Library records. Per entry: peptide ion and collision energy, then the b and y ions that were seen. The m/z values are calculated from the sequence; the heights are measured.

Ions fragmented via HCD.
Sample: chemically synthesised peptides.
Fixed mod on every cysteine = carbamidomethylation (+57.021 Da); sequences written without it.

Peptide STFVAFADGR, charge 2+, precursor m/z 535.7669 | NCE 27
175.119 <1> [y(1)];
189.087 <10> [b(2)];
232.140 <14> [y(2)];
336.155 <20> [b(3)];
347.167 <5> [y(3)];
418.204 <14> [y(4)];
435.224 <7> [b(4)];
441.727 <4> [y(8)++];
506.261 <3> [b(5)];
565.273 <43> [y(5)];
636.310 <100> [y(6)];
735.378 <40> [y(7)];
882.447 <25> [y(8)]

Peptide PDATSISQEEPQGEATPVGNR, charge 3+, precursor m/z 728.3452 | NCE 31
175.119 <10> [y(1)];
213.087 <8> [b(2)];
271.656 <24> [y(5)++];
284.124 <9> [b(3)];
346.183 <25> [y(3)];
385.172 <11> [b(4)];
472.204 <20> [b(5)];
542.305 <100> [y(5)];
563.286 <93> [y(11)++];
585.288 <13> [b(6)];
643.352 <48> [y(6)];
672.320 <10> [b(7)];
714.389 <52> [y(7)];
843.432 <14> [y(8)];
900.453 <88> [y(9)];
929.421 <10> [b(9)];
1028.512 <13> [y(10)];
1058.464 <37> [b(10)];
1125.565 <64> [y(11)]

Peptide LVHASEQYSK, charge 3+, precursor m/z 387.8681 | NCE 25
147.113 <33> [y(1)];
175.613 <1> [b(3)++];
199.108 <6> [y(3)++];
213.160 <4> [b(2)];
234.145 <61> [y(2)];
254.648 <6> [b(5)++];
263.137 <5> [y(4)++];
319.169 <16> [b(6)++];
350.219 <34> [b(3)];
371.174 <1> [y(6)++];
383.198 <9> [b(7)++];
397.208 <100> [y(3)];
421.256 <23> [b(4)];
475.222 <45> [y(8)++];
508.246 <70> [b(9)++];
508.288 <25> [b(5)];
524.757 <63> [y(9)++];
525.267 <56> [y(4)];
637.330 <28> [b(6)];
654.309 <6> [y(5)];
741.341 <13> [y(6)];
765.389 <13> [b(7)];
812.378 <31> [y(7)];
928.452 <2> [b(8)]

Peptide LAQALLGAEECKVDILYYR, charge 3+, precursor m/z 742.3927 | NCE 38
175.119 <33> [y(1)];
185.128 <51> [b(2)];
313.187 <67> [b(3)];
338.182 <22> [y(2)];
384.224 <30> [b(4)];
497.308 <8> [b(5)];
501.246 <37> [y(3)];
535.306 <7> [y(8)++];
614.330 <42> [y(4)];
615.321 <26> [y(9)++];
679.842 <5> [y(10)++];
727.414 <94> [y(5)];
744.364 <7> [y(11)++];
779.882 <10> [y(12)++];
808.393 <38> [y(13)++];
842.441 <100> [y(6)];
864.935 <22> [y(14)++];
921.477 <8> [y(15)++];
941.509 <88> [y(7)];
956.995 <7> [y(16)++];
1056.543 <2> [y(18)++];
1069.604 <42> [y(8)];
1229.635 <44> [y(9)];
1358.677 <30> [y(10)];
1487.720 <16> [y(11)];
1558.757 <8> [y(12)];
1615.778 <28> [y(13)];
1728.863 <5> [y(14)]

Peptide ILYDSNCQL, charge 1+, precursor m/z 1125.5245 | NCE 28
227.175 <59> [b(2)];
260.160 <42> [y(2)];
390.239 <15> [b(3)];
420.191 <100> [y(3)];
505.266 <41> [b(4)];
534.234 <48> [y(4)];
592.298 <24> [b(5)];
621.266 <30> [y(5)];
706.341 <76> [b(6)];
736.293 <40> [y(6)];
866.371 <97> [b(7)];
899.356 <82> [y(7)];
994.430 <57> [b(8)];
1012.440 <19> [y(8)]

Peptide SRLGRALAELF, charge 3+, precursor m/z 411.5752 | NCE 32
166.086 <30> [y(1)];
244.140 <1> [b(2)];
279.170 <1> [y(2)];
285.677 <3> [b(5)++];
321.196 <1> [b(6)++];
377.738 <4> [b(7)++];
413.256 <12> [b(8)++];
414.246 <1> [b(4)];
477.778 <100> [b(9)++];
534.320 <6> [b(10)++];
570.347 <1> [b(5)];
825.505 <1> [b(8)];
954.548 <3> [b(9)]

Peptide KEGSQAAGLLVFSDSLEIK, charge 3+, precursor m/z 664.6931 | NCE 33
147.113 <14> [y(1)];
258.145 <3> [b(2)];
260.197 <18> [y(2)];
336.669 <4> [b(7)++];
365.180 <6> [b(8)++];
389.239 <8> [y(3)];
421.722 <10> [b(9)++];
469.745 <5> [y(8)++];
478.264 <5> [b(10)++];
502.324 <5> [y(4)];
530.257 <2> [b(5)];
589.356 <16> [y(5)];
601.294 <11> [b(6)];
672.331 <9> [b(7)];
702.362 <4> [b(14)++];
704.383 <24> [y(6)];
729.353 <48> [b(8)];
791.415 <61> [y(7)];
842.437 <88> [b(9)];
938.483 <100> [y(8)];
955.521 <65> [b(10)];
1037.551 <40> [y(9)];
1054.589 <18> [b(11)];
1150.635 <8> [y(10)];
1320.741 <2> [y(12)]

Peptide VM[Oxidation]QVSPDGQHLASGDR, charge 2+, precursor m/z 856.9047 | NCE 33
175.119 <16> [y(1)];
247.111 <41> [b(2)];
347.167 <10> [y(3)];
375.170 <65> [b(3)];
434.199 <18> [y(4)];
470.733 <3> [y(9)++];
474.238 <14> [b(4)];
505.237 <31> [y(5)];
528.247 <2> [y(10)++];
561.270 <4> [b(5)];
576.773 <19> [y(11)++];
618.321 <16> [y(6)];
620.289 <23> [y(12)++];
669.823 <4> [y(13)++];
733.853 <8> [y(14)++];
755.379 <18> [y(7)];
807.370 <13> [y(15)++];
883.438 <3> [y(8)];
940.460 <46> [y(9)];
1055.486 <8> [y(10)];
1095.489 <3> [b(10)];
1152.539 <100> [y(11)];
1208.573 <3> [b(11)];
1239.571 <91> [y(12)];
1279.610 <2> [b(12)];
1338.640 <29> [y(13)];
1466.698 <18> [y(14)];
1538.690 <1> [b(15)]

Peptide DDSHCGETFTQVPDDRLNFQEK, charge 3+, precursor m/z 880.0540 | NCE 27
147.113 <25> [y(1)];
276.155 <16> [y(2)];
455.152 <31> [b(4)];
467.759 <21> [y(7)++];
525.272 <38> [y(8)++];
575.709 <33> [b(10)++];
615.183 <22> [b(5)];
631.312 <52> [y(10)++];
680.846 <19> [y(11)++];
795.400 <13> [y(13)++];
801.247 <20> [b(7)];
902.294 <9> [b(8)];
919.458 <24> [y(15)++];
1012.490 <38> [y(17)++];
1044.440 <9> [b(18)++];
1049.363 <14> [b(9)];
1092.505 <55> [y(18)++];
1150.411 <9> [b(10)];
1182.003 <9> [b(20)++];
1261.617 <100> [y(10)];
1278.469 <18> [b(11)];
1377.538 <16> [b(12)];
1488.744 <9> [y(12)]

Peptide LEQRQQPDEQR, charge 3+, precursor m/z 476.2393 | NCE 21
243.134 <44> [b(2)];
303.178 <6> [y(2)];
322.654 <39> [y(5)++];
392.209 <43> [b(6)++];
528.763 <8> [y(8)++];
592.792 <100> [y(9)++];
644.300 <89> [y(5)];
657.313 <36> [y(10)++];
783.411 <9> [b(6)]

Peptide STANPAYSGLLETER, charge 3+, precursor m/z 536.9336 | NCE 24
175.119 <7> [y(1)];
189.087 <29> [b(2)];
260.124 <3> [b(3)];
324.172 <6> [y(5)++];
374.167 <23> [b(4)];
380.714 <2> [y(6)++];
405.209 <13> [y(3)];
409.224 <3> [y(7)++];
452.740 <4> [y(8)++];
471.220 <7> [b(5)];
534.252 <100> [y(4)];
542.257 <25> [b(6)];
618.317 <48> [y(11)++];
647.336 <71> [y(5)];
675.338 <8> [y(12)++];
705.320 <14> [b(7)];
710.857 <8> [y(13)++];
760.420 <8> [y(6)];
792.352 <5> [b(8)];
817.441 <19> [y(7)];
849.374 <50> [b(9)];
904.473 <18> [y(8)];
962.458 <38> [b(10)];
1067.537 <11> [y(9)];
1235.627 <2> [y(11)]

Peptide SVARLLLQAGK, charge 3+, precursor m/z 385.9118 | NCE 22
147.113 <1> [y(1)];
187.108 <6> [b(2)];
202.119 <1> [y(4)++];
204.134 <2> [y(2)];
207.627 <1> [b(4)++];
258.145 <1> [b(3)];
258.661 <1> [y(5)++];
264.169 <1> [b(5)++];
275.171 <4> [y(3)];
315.203 <1> [y(6)++];
320.711 <1> [b(6)++];
377.253 <1> [b(7)++];
403.230 <4> [y(4)];
414.246 <1> [b(4)];
441.282 <1> [b(8)++];
449.795 <1> [y(8)++];
476.801 <3> [b(9)++];
485.314 <100> [y(9)++];
516.314 <7> [y(5)];
527.330 <3> [b(5)];
534.848 <6> [y(10)++];
629.398 <1> [y(6)];
640.414 <5> [b(6)];
742.482 <1> [y(7)];
753.498 <2> [b(7)];
881.557 <1> [b(8)]

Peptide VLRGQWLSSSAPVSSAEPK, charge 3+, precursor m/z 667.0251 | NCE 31
147.113 <3> [y(1)];
213.160 <2> [b(2)];
244.166 <18> [y(2)];
369.261 <2> [b(3)];
370.714 <8> [b(6)++];
373.208 <2> [y(3)];
407.719 <38> [y(8)++];
427.256 <13> [b(7)++];
443.237 <5> [y(9)++];
444.245 <2> [y(4)];
470.772 <14> [b(8)++];
514.288 <2> [b(9)++];
531.277 <7> [y(5)];
554.341 <9> [b(5)];
557.804 <1> [b(10)++];
593.322 <1> [b(11)++];
618.309 <27> [y(6)];
717.378 <12> [y(7)];
723.367 <1> [y(14)++];
740.420 <34> [b(6)];
814.430 <100> [y(8)];
853.504 <23> [b(7)];
878.455 <3> [b(17)++];
885.468 <12> [y(9)];
940.536 <7> [b(8)];
950.500 <2> [y(18)++];
972.500 <11> [y(10)];
1027.568 <3> [b(9)];
1059.532 <9> [y(11)];
1114.600 <6> [b(10)];
1146.564 <17> [y(12)];
1185.637 <16> [b(11)]

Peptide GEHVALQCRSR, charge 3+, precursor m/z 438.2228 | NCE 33
175.119 <4> [y(1)];
187.071 <3> [b(2)];
212.103 <1> [b(4)++];
262.151 <2> [y(2)];
289.645 <1> [y(4)++];
324.130 <20> [b(3)];
353.674 <3> [y(5)++];
410.216 <10> [y(6)++];
423.199 <3> [b(4)];
445.735 <86> [y(7)++];
494.236 <3> [b(5)];
495.269 <100> [y(8)++];
563.799 <33> [y(9)++];
578.283 <2> [y(4)];
706.341 <1> [y(5)];
890.463 <1> [y(7)]